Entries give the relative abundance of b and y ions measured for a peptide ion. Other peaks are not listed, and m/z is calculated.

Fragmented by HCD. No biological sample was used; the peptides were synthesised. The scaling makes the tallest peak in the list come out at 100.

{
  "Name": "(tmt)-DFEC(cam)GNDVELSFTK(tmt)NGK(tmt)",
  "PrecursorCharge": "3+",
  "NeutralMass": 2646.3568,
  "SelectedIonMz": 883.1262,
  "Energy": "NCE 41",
  "peaks": [[345.1971,100,"b1"],[376.2757,16,"y1"],[433.2972,21,"y2"],[452.8026,3,"y4²⁺"],[492.2656,41,"b2"],[503.3265,1,"y5²⁺"],[547.3401,21,"y3"],[576.8607,1,"y6²⁺"],[621.3082,60,"b3"],[676.9188,1,"y8²⁺"],[781.3388,21,"b4"],[838.3603,14,"b5"],[904.5980,6,"y4"],[952.4032,12,"b6"],[1005.6457,4,"y5"],[1067.4302,62,"b7"],[1152.7141,2,"y6"],[1166.4985,8,"b8"],[1239.7461,3,"y7"],[1295.5411,10,"b9"],[1352.8302,1,"y8"],[1408.6252,1,"b10"]]
}

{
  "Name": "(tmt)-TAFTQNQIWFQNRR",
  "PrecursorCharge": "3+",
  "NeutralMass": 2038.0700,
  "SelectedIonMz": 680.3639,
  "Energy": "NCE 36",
  "peaks": [[175.1190,80,"y1"],[331.2201,28,"y2"],[360.6986,7,"y5²⁺"],[402.2550,41,"b2"],[453.7383,17,"y6²⁺"],[510.2803,10,"y7²⁺"],[549.3234,100,"b3"],[573.3216,7,"y4"],[574.3096,9,"y8²⁺"],[631.3311,12,"y9²⁺"],[650.3711,74,"b4"],[695.3604,9,"y10²⁺"],[720.3900,16,"y5"],[745.8842,12,"y11²⁺"],[778.4297,70,"b5"],[819.4184,14,"y12²⁺"],[854.9370,36,"y13²⁺"],[892.4726,52,"b6"],[906.4693,38,"y6"],[932.9865,39,"b13²⁺"],[1019.5533,13,"y7"],[1020.5312,61,"b7"],[1133.6152,28,"b8"]]
}

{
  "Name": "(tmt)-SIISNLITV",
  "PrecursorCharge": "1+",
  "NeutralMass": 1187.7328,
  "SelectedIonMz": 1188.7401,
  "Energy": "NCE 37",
  "peaks": [[219.1339,2,"y2"],[317.2022,74,"b1"],[430.2863,100,"b2"],[543.3704,60,"b3"],[630.4024,50,"b4"],[744.4453,89,"b5"],[857.5294,41,"b6"],[970.6135,8,"b7"],[1071.6611,1,"b8"]]
}

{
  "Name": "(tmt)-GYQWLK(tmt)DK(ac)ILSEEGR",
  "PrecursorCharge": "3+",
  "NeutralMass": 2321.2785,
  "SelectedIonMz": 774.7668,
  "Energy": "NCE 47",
  "peaks": [[175.1190,64,"y1"],[181.0951,8,"y3²⁺"],[232.1404,100,"y2"],[287.1917,59,"b1"],[361.1830,44,"y3"],[450.2550,50,"b2"],[490.2256,9,"y4"],[577.2576,21,"y5"],[578.3136,84,"b3"],[617.8711,13,"b6²⁺"],[675.3845,59,"b7²⁺"],[690.3417,25,"y6"],[760.4373,29,"b8²⁺"],[764.3929,47,"b4"],[803.4258,18,"y7"],[816.9793,9,"b9²⁺"],[877.4769,18,"b5"],[973.5313,70,"y8"],[1088.5582,13,"y9"]]
}

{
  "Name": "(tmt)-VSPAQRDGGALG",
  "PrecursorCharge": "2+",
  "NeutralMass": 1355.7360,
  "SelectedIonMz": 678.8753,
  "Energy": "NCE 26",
  "peaks": [[189.1234,2,"y2"],[329.2386,14,"b1"],[416.2707,10,"b2"],[434.7637,8,"b6²⁺"],[489.2303,1,"y6"],[492.2772,100,"b7²⁺"],[549.2987,2,"b9²⁺"],[584.3605,4,"b4"],[584.8173,6,"b10²⁺"],[641.3593,13,"b11²⁺"],[645.3315,1,"y7"],[712.4191,4,"b5"],[941.4799,9,"y10"],[1028.5120,18,"y11"]]
}

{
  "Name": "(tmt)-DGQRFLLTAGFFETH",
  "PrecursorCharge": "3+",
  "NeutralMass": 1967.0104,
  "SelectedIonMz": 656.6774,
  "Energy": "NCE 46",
  "peaks": [[156.0768,100,"y1"],[257.1244,14,"y2"],[343.6928,6,"b4²⁺"],[345.1971,10,"b1"],[402.2186,4,"b2"],[417.2270,2,"b5²⁺"],[473.7690,5,"b6²⁺"],[530.3110,6,"b7²⁺"],[580.8349,11,"b8²⁺"],[616.3535,10,"b9²⁺"],[644.8642,32,"b10²⁺"],[686.3783,1,"b4"],[718.3984,5,"b11²⁺"],[946.5308,1,"b6"],[1059.6149,1,"b7"],[1160.6625,1,"b8"],[1288.7211,5,"b10"]]
}

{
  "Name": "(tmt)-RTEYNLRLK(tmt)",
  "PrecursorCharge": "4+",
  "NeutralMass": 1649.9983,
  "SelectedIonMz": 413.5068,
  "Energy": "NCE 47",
  "peaks": [[193.6393,17,"b1²⁺"],[244.1631,6,"b2²⁺"],[308.6844,68,"b3²⁺"],[323.2341,4,"y3²⁺"],[376.2757,100,"y1"],[379.7761,9,"y4²⁺"],[386.2713,8,"b1"],[388.2225,3,"b7³⁺"],[390.2161,18,"b4²⁺"],[436.7976,12,"y5²⁺"],[447.2375,89,"b5²⁺"],[487.3190,5,"b2"],[489.3598,58,"y2"],[503.7796,9,"b6²⁺"],[518.3292,7,"y6²⁺"],[582.8505,3,"y7²⁺"],[616.3616,15,"b3"],[779.4249,7,"b4"],[893.4678,14,"b5"]]
}

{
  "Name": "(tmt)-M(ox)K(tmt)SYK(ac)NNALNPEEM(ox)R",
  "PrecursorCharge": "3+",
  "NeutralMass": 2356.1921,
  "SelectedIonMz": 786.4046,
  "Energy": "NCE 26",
  "peaks": [[175.1190,11,"y1"],[322.1544,32,"y2"],[339.1498,4,"y5²⁺"],[367.7354,5,"b2²⁺"],[451.1969,15,"y3"],[492.7831,19,"b4²⁺"],[577.8358,33,"b5²⁺"],[634.8573,25,"b6²⁺"],[677.2923,43,"y5"],[691.8788,45,"b7²⁺"],[727.3973,70,"b8²⁺"],[783.9393,84,"b9²⁺"],[791.3352,43,"y6"],[840.9608,100,"b10²⁺"],[904.4193,27,"y7"],[954.0085,13,"b12²⁺"],[975.4564,12,"y8"],[991.0042,5,"y14²⁺"],[1018.5298,17,"b13²⁺"],[1092.0475,8,"b14²⁺"],[1203.5422,11,"y10"]]
}

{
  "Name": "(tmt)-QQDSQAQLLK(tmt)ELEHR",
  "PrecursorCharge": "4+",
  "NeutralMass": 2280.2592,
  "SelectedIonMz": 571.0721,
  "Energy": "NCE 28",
  "peaks": [[175.1190,23,"y1"],[312.1779,29,"y2"],[358.2288,25,"b1"],[422.9292,2,"y8³⁺"],[441.2205,10,"y3"],[486.2874,26,"b2"],[489.2945,5,"y10³⁺"],[520.8062,38,"y6²⁺"],[554.3045,13,"y4"],[577.3481,85,"y7²⁺"],[601.3143,65,"b3"],[633.8902,92,"y8²⁺"],[683.3471,19,"y5"],[688.3463,38,"b4"],[697.9195,82,"y9²⁺"],[733.4380,100,"y10²⁺"],[797.4673,13,"y11²⁺"],[816.4049,34,"b5"],[840.9833,3,"y12²⁺"],[887.4420,19,"b6"],[985.5516,3,"b13²⁺"],[1015.5006,10,"b7"]]
}

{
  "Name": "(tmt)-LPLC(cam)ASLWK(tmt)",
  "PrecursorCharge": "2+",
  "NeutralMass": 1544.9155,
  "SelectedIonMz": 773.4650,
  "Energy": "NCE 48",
  "peaks": [[343.2543,100,"b1"],[376.2757,69,"y1"],[440.3070,13,"b2"],[553.3911,8,"b3"],[562.3550,40,"y2"],[675.4391,8,"y3"],[713.4218,7,"b4"],[762.4711,8,"y4"],[784.4589,4,"b5"],[833.5082,5,"y5"],[871.4909,4,"b6"],[993.5389,3,"y6"]]
}